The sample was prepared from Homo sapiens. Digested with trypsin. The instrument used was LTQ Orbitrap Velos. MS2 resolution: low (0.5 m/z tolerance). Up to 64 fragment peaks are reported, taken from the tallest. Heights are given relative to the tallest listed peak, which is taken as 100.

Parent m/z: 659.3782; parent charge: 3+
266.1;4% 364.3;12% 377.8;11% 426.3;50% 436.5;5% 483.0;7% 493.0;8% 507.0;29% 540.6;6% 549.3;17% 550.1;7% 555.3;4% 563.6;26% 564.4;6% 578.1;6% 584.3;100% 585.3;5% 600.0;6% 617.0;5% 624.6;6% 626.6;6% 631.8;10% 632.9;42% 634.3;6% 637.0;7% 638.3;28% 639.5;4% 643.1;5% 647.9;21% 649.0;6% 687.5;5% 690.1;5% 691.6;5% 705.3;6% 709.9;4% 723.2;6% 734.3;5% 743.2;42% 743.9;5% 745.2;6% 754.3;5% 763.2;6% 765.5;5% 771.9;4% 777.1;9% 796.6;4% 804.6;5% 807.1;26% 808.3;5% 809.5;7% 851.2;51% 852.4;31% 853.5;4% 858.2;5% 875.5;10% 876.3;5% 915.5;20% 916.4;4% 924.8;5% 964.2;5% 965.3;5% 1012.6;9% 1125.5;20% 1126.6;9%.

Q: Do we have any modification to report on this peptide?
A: No.

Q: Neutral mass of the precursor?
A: It comes to 1975.113 Da, via (m/z − 1.00728) × 3.

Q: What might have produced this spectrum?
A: LLHKYPFILPHQQVDK
Posterior probability: 99%

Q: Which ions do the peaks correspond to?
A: 754.3 is y6+, 377.8 is y6++, 851.2 is y7+, 426.3 is y7++, 743.2 is y12++, 807.1 is y13++, 875.5 is y14++, 584.3 is y14+++, 364.3 is b3+, 1012.6 is b8+, 507.0 is b8++, 1125.5 is b9+, 563.6 is b9++, 915.5 is b15++, 638.3 is b5-NH3+, 852.4 is y7+ isotope, 1126.6 is b9+ isotope

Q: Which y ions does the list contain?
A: y6, y7, y12, y13 and y14.

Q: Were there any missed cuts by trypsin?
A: Missed cleavages: 1; C-terminal to K4.

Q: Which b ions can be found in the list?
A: b3, b8, b9 and b15.